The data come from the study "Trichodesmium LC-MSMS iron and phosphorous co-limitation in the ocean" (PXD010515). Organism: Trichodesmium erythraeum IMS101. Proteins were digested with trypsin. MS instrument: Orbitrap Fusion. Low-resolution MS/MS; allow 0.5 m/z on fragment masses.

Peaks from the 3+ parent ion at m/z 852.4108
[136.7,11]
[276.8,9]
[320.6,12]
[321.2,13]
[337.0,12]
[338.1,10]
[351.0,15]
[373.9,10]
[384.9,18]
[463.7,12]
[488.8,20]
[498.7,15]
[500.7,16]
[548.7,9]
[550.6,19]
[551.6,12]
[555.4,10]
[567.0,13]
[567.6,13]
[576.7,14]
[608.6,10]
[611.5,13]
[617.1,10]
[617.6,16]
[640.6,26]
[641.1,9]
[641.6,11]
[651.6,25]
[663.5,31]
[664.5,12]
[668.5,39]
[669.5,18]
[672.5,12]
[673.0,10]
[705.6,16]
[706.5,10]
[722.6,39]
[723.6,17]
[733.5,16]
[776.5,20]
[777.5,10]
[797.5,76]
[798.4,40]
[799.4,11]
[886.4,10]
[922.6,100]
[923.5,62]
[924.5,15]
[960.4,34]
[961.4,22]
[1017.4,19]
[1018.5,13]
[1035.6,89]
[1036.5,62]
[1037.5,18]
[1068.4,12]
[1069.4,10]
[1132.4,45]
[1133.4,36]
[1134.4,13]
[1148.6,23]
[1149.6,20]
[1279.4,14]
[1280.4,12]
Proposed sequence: M[Oxidation]VHNGIEYGDM[Oxidation]QLIAEAYDLLK
ID confidence: 99%
Formula: C112H175N27O37S2 | Monoisotopic mass: 2554.2084 Da | Share of listed intensity explained: 57% | Bonds covered: 11 of 21 | Source protein: 6-phosphogluconate dehydrogenase, decarboxylating (Tery_1834, Q114I4) | Protein positions: 184-205 | Species: Trichodesmium erythraeum | Order taken from the database: M1-G5, Q12-L13, A15-E16, Y18-K22
Peaks accounted for: 555.4 [b5], 567.0 [b10++], 640.6 [b11++], 651.6 [y5], 668.5 [b6], 669.5 [b6 isotope], 722.6 [y6], 723.6 [y6 isotope], 797.5 [b7], 922.6 [y8], 923.5 [y8 isotope], 960.4 [b8], 961.4 [b8 isotope], 1017.4 [b9], 1018.5 [b9 isotope], 1035.6 [y9], 1036.5 [y9 isotope], 1132.4 [b10], 1133.4 [b10 isotope], 1148.6 [y10 or b20++], 1279.4 [b11], 1280.4 [b11 isotope]